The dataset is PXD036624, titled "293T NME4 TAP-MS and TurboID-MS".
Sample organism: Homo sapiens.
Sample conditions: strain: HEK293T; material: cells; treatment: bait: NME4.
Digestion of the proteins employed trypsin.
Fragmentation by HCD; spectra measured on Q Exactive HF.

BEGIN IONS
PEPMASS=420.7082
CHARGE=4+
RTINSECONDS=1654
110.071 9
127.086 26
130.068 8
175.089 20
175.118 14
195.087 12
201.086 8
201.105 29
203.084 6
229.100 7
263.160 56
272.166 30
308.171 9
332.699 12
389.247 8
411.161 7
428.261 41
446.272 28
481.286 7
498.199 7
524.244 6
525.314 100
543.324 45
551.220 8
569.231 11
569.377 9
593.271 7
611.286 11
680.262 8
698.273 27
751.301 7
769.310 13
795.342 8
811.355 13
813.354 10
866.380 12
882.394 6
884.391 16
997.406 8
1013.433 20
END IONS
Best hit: no reliable match